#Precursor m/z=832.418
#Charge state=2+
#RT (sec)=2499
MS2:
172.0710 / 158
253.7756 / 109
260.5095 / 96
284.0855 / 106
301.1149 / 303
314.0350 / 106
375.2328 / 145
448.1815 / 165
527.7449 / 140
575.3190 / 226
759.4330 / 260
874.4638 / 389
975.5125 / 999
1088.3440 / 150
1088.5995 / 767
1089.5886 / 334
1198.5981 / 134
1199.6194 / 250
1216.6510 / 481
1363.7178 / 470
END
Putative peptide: NGEFQLTDAIAELSR (99%)
Molecular formula: C71H114N20O26
Backbone bonds with an ion: 9 of 14
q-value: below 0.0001
Protein match: UTP--glucose-1-phosphate uridylyltransferase (gtaB, A0A0D8FWZ8)
Position in protein: 225-239
Observed mass: 1662.821 Da
Annotation: 172.0710 b2; 284.0855 b3-NH3; 301.1149 b3; 375.2328 y3; 448.1815 b4; 575.3190 y5; 759.4330 y7; 874.4638 y8; 975.5125 y9; 1088.5995 y10; 1199.6194 y11-NH3; 1216.6510 y11; 1363.7178 y12

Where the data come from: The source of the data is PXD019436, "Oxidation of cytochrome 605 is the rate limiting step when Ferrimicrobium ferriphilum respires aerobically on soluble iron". organism=Ferrimicrobium acidiphilum DSM 19497. Conditions of this sample: strain: DSM 19497; material: cells. Cleaved with trypsin. Spectra were recorded on Orbitrap Fusion using HCD fragmentation.